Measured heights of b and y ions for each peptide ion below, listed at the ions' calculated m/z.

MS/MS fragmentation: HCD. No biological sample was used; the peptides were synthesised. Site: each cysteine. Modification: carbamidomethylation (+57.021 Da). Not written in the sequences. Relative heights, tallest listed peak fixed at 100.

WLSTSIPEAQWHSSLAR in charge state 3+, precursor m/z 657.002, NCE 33
175.119 <7%> = y1
246.156 <3%> = y2
300.171 <16%> = b2
335.685 <3%> = y6++
359.240 <1%> = y3
387.203 <4%> = b3
428.725 <1%> = y7++
446.272 <5%> = y4
492.754 <2%> = y8++
528.273 <12%> = y9++
533.304 <19%> = y5
592.794 <6%> = y10++
641.320 <87%> = y11++
670.363 <28%> = y6
697.862 <7%> = y12++
791.902 <2%> = y14++
835.418 <2%> = y15++
856.442 <24%> = y7
984.501 <12%> = y8
985.499 <7%> = b9
1055.538 <17%> = y9
1184.581 <8%> = y10
1281.633 <100%> = y11
1394.718 <2%> = y12
1481.750 <2%> = y13

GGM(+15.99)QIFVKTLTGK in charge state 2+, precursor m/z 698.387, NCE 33
147.113 <100%> = y1
204.134 <25%> = y2
305.182 <37%> = y3
418.266 <15%> = y4
519.314 <29%> = y5
546.299 <37%> = b10++
641.365 <24%> = y11++
647.409 <17%> = y6
746.477 <27%> = y7
893.545 <61%> = y8
1006.630 <22%> = y9

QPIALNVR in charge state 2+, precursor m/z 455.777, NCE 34
175.119 <96%> = y1
274.187 <9%> = y2
388.230 <32%> = y3
501.314 <45%> = y4
572.352 <100%> = y5
685.436 <79%> = y6
782.488 <6%> = y7

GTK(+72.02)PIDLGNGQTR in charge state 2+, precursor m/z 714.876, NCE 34
159.076 <1%> = b2
175.119 <9%> = y1
276.167 <1%> = y2
359.193 <6%> = b3
404.225 <1%> = y3
456.245 <1%> = b4
461.247 <3%> = y4
535.783 <6%> = y10++
569.329 <1%> = b5
575.290 <3%> = y5
632.311 <17%> = y6
635.841 <5%> = y11++
684.356 <1%> = b6
745.395 <23%> = y7
860.422 <23%> = y8
973.506 <8%> = y9
1070.559 <100%> = y10
1270.675 <1%> = y11

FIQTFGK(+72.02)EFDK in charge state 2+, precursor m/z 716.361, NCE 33
147.113 <43%> = y1
261.160 <46%> = b2
262.140 <28%> = y2
389.218 <15%> = b3
409.208 <48%> = y3
471.732 <9%> = y7++
490.266 <5%> = b4
538.251 <51%> = y4
738.367 <23%> = y5
795.388 <100%> = y6
942.457 <91%> = y7
1043.504 <91%> = y8
1171.563 <39%> = y9

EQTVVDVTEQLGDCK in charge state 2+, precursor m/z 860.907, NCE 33
147.113 <38%> = y1
258.108 <82%> = b2
307.143 <97%> = y2
359.156 <69%> = b3
422.170 <17%> = y3
458.225 <19%> = b4
479.192 <80%> = y4
592.276 <66%> = y5
672.320 <12%> = b6
720.334 <28%> = y6
849.377 <19%> = y7
950.425 <82%> = y8
1049.493 <45%> = y9
1164.520 <100%> = y10
1263.589 <98%> = y11
1362.657 <22%> = y12
1463.705 <32%> = y13

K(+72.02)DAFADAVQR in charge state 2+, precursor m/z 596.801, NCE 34
175.119 <19%> = y1
303.178 <10%> = y2
316.150 <49%> = b2
387.187 <62%> = b3
402.246 <9%> = y3
473.283 <54%> = y4
534.256 <4%> = b4
588.310 <31%> = y5
605.293 <2%> = b5
659.347 <69%> = y6
720.320 <1%> = b6
806.416 <65%> = y7
877.453 <100%> = y8
992.480 <64%> = y9

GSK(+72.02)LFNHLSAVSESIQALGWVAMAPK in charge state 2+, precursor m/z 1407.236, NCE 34
147.113 <19%> = y1
244.166 <100%> = y2
315.203 <31%> = y3
345.177 <17%> = b3
458.261 <13%> = b4
517.280 <35%> = y5
616.349 <9%> = y6
765.383 <10%> = b14++
802.428 <8%> = y7
856.431 <38%> = b7
859.449 <13%> = y8
969.515 <34%> = b8
1056.547 <11%> = b9
1127.584 <20%> = b10
1226.653 <28%> = b11
1770.902 <10%> = b16